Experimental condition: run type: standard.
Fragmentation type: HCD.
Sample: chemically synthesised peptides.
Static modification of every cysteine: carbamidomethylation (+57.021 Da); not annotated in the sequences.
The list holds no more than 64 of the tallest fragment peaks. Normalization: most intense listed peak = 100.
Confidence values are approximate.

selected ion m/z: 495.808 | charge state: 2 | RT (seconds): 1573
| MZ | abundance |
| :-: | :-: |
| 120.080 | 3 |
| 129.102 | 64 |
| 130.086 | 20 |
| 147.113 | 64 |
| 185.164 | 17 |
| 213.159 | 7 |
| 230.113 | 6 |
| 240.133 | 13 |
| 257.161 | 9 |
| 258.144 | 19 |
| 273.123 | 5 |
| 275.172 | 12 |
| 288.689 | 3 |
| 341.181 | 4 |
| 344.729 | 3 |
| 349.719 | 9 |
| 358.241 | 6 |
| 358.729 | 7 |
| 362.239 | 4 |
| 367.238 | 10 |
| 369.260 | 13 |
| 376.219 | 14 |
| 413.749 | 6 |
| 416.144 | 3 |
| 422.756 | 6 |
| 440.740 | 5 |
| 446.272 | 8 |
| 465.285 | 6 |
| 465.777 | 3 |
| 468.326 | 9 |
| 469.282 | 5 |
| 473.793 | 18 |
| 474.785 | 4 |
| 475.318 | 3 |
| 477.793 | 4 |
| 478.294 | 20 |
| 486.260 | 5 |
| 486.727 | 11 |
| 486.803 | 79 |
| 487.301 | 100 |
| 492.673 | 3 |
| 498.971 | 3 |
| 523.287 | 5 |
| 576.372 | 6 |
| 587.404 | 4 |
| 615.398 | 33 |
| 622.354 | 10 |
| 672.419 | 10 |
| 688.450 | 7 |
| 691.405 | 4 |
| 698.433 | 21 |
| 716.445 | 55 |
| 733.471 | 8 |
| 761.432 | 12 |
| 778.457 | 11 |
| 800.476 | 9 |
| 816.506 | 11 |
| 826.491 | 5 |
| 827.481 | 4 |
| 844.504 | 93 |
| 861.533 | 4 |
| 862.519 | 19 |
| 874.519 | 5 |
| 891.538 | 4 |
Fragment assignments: y1 +K 147.113 | y2 +Q 275.172 | y3 +T 376.219 | y4 +F 523.287 | y5 +V 622.354 | y6 +R 778.457 | y7 +L 891.538 | y7^2 446.272 | b2 +VL 213.159 | b3 +R 369.260 | b4 +V 468.326 | b5 +F 615.398 | b6 +T 716.445 | b6^2 358.729 | b7 +Q 844.504 | b7^2 422.756 | y1-18 129.102 | y1-17 130.086 | y2-18 257.161 | y2-17 258.144 | y6-17 761.432 | y7-17 874.519 | b6-18 698.433 | b6-18^2 349.719 | b7-18 826.491 | b7-17 827.481 | b7-18^2 413.749 | a2 185.164 | a5 587.404 | a6 688.450 | a7 816.506 | parent-18^2 486.803 | int(TQ) 230.113 | imm(F) 120.080
Top hit: VLRVFTQK [0.99]
Modified residues: none | Chemical formula: C46H79N13O11 | Explained intensity: 68%